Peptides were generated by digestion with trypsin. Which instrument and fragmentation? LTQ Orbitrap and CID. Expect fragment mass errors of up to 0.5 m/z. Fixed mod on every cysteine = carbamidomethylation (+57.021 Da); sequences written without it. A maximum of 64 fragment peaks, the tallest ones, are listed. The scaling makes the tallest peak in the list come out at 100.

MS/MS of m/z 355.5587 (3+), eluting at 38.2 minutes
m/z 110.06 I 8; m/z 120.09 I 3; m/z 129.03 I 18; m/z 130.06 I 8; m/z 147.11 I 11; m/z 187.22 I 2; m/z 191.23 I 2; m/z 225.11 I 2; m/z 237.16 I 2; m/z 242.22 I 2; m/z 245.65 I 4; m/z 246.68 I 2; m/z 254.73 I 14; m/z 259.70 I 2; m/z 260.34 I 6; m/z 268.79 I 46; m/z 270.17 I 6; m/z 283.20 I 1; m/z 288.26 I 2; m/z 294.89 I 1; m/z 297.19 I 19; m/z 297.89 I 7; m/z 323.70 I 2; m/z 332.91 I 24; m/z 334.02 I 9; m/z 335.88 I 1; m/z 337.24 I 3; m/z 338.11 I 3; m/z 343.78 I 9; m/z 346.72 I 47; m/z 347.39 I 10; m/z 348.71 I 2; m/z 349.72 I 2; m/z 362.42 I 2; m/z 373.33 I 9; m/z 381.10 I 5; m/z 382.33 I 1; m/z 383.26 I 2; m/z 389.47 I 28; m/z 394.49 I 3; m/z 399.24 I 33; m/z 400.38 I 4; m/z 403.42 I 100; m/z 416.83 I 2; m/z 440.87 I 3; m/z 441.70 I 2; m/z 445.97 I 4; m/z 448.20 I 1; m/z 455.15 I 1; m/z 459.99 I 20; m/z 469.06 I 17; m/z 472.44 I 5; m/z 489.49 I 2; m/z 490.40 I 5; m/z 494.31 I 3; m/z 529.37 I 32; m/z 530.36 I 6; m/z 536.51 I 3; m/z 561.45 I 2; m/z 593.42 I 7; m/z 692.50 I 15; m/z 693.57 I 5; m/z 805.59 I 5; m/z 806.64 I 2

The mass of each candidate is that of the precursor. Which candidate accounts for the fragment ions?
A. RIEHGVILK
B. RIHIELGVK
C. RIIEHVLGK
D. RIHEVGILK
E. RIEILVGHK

Which one? A, RIEHGVILK. Matched b and y ions: 20 for A, 5 for B, 5 for C, 14 for D and 7 for E.

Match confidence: firm, 99%
Matched peaks: imm. H at 110.06, y1-H2O+ or a1+ at 129.03, y1+ at 147.11, y3++ at 187.22, b4++ at 268.79, b2+ at 270.17, b5++ at 297.19, b6++ at 346.72, y3+ at 373.33, y7-H2O++ at 389.47, b3+ at 399.24, b3+ iso1 at 400.38, b7++ at 403.42, b8++ at 459.99, y4+ at 472.44, y5+ at 529.37, y5+ iso1 at 530.36, b5+ at 593.42, b6+ at 692.50, b6+ iso1 at 693.57, b7+ at 805.59, b7+ iso1 at 806.64